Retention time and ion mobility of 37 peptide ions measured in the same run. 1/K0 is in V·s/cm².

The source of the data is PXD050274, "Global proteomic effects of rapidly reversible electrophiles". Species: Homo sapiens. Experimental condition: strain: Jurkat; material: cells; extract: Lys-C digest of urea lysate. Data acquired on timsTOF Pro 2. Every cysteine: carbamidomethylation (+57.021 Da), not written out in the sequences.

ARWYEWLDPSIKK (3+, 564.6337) RT 35.0 min; 1/K0 = 0.800
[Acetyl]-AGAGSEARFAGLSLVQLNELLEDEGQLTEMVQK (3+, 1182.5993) RT 55.9 min; 1/K0 = 1.250
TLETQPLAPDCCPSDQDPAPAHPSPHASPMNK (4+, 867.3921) RT 25.7 min; 1/K0 = 0.999
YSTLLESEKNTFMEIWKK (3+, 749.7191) RT 40.3 min; 1/K0 = 0.974
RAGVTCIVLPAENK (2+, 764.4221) RT 27.7 min; 1/K0 = 0.989
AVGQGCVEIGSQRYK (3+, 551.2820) RT 22.2 min; 1/K0 = 0.842
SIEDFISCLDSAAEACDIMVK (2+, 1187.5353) RT 52.0 min; 1/K0 = 1.265
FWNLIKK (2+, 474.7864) RT 30.6 min; 1/K0 = 0.795
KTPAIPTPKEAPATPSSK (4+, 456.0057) RT 24.2 min; 1/K0 = 0.734
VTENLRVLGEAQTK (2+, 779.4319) RT 25.7 min; 1/K0 = 1.023
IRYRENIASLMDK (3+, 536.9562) RT 27.4 min; 1/K0 = 0.789
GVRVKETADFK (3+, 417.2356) RT 17.8 min; 1/K0 = 0.717
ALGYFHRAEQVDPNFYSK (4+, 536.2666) RT 29.5 min; 1/K0 = 0.818
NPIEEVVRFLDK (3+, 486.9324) RT 34.8 min; 1/K0 = 0.744
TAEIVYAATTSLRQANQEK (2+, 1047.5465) RT 31.9 min; 1/K0 = 1.258
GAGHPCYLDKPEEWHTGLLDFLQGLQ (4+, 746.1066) RT 47.2 min; 1/K0 = 0.829
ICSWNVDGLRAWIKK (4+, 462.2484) RT 36.8 min; 1/K0 = 0.724
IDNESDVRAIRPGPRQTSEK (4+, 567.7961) RT 18.7 min; 1/K0 = 0.855
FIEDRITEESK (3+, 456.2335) RT 23.5 min; 1/K0 = 0.753
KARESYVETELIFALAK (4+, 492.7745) RT 38.6 min; 1/K0 = 0.769
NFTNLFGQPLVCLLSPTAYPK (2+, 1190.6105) RT 53.4 min; 1/K0 = 1.254
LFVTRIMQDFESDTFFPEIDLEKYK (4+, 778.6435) RT 50.8 min; 1/K0 = 0.984
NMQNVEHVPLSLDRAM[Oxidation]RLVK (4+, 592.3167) RT 30.0 min; 1/K0 = 0.821
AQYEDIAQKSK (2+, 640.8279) RT 17.9 min; 1/K0 = 0.933
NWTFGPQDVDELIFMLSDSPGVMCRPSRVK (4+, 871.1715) RT 54.1 min; 1/K0 = 0.977
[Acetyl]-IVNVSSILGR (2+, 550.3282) RT 31.1 min; 1/K0 = 0.894
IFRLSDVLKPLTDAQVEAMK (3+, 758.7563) RT 44.2 min; 1/K0 = 0.939
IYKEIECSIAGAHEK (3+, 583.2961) RT 24.5 min; 1/K0 = 0.849
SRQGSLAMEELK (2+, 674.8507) RT 23.8 min; 1/K0 = 0.951
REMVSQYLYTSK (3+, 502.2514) RT 26.7 min; 1/K0 = 0.771
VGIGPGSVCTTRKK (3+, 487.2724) RT 18.5 min; 1/K0 = 0.748
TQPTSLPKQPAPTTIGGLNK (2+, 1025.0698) RT 27.2 min; 1/K0 = 1.150
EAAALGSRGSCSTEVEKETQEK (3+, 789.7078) RT 18.9 min; 1/K0 = 0.999
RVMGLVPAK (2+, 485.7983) RT 22.7 min; 1/K0 = 0.840
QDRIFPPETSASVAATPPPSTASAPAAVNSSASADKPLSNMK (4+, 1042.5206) RT 31.7 min; 1/K0 = 1.195
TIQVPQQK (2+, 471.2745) RT 20.0 min; 1/K0 = 0.774
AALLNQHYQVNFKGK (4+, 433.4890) RT 26.7 min; 1/K0 = 0.756